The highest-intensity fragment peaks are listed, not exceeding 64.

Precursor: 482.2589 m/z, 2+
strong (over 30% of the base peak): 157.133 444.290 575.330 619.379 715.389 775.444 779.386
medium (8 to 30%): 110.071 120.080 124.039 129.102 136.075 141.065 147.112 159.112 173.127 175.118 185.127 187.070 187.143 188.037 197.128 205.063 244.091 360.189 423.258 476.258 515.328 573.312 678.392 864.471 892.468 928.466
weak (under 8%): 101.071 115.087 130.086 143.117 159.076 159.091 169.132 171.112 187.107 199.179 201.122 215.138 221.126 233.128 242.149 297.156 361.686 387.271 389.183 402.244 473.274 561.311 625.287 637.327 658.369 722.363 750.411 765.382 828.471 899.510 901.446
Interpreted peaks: 175.118 = y1 +R, 387.271 = y3 +LV, 444.290 = y4 +G, 575.330 = y5 +M, 722.363 = y6 +M[Oxidation], 361.686 = y6++, 779.386 = y7 +G, 892.468 = y8 +L, 185.127 = b2 +AL, 242.149 = b3 +G, 389.183 = b4 +M[Oxidation], 658.369 = y6-CH4SO, 715.389 = y7-CH4SO, 828.471 = y8-CH4SO, 157.133 = a2
Candidate: ALGM[Oxidation]MGLVR
ID confidence: very strong, 99%
Modified residues: oxidation on M4 | Elemental formula: C40H74N12O11S2 | Calculated mass: 962.5041 Da | Mass error: -0.9 ppm | Matched intensity: 44% | Cleavages seen: 7 of 8 | Protein: Hormone-sensitive lipase (LIPE, Q05469) | Position in protein: 802-810 | Taxon: Homo sapiens | Residues the ladder does not order: L7-V8

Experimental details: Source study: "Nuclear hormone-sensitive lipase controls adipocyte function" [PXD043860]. Derived from Homo sapiens. The peptides come from proteins digested with trypsin. The spectra were recorded on Q Exactive. Charge deconvolution was applied to those fragments whose charge was readable.